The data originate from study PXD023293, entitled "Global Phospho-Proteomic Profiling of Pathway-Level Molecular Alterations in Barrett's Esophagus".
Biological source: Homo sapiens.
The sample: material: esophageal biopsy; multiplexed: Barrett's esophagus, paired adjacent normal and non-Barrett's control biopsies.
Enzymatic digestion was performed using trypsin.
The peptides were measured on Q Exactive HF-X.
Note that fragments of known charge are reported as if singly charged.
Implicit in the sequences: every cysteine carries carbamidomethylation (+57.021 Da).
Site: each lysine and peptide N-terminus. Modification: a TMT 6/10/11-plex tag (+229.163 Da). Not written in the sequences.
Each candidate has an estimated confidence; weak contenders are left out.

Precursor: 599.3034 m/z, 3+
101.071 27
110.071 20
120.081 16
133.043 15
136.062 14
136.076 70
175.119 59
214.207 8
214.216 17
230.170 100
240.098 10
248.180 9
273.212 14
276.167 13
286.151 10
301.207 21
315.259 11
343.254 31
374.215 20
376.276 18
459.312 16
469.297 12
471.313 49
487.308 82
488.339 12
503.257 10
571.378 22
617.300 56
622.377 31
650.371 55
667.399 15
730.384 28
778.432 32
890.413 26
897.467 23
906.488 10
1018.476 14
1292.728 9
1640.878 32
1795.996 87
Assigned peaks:
175.119: y1 +R
374.215: y3 +AQ
503.257: y4 +E
617.300: y5 +N
730.384: y6 +I
890.413: y7 +C
1018.476: y8 +Q
343.254: b1 +I
487.308: b3 +GS
650.371: b4 +Y
778.432: b5 +Q
906.488: b6 +Q
286.151: y2-NH3
469.297: b3-H2O
315.259: a1
459.312: a3
622.377: a4
101.071: immonium Q
133.043: immonium C(cam)
136.076: immonium Y
230.170: cleaved tag
Match: IGSYQQCINEAQR
Confidence: 99%
Close rivals: none
Modifications: only the fixed ones
Formula: C72[13C]4H123N22[15N]O25S
Theoretical neutral mass: 1794.8886 Da
Precursor mass error: -0.1 ppm
Intensity explained: 64%
Protein match: Coatomer subunit epsilon (COPE, O14579)
Organism: Homo sapiens
Observed mass: 1794.888 Da
Specificity: one end was not made by the enzyme
Order not fixed by the main ion series: G2-S3, A11-Q12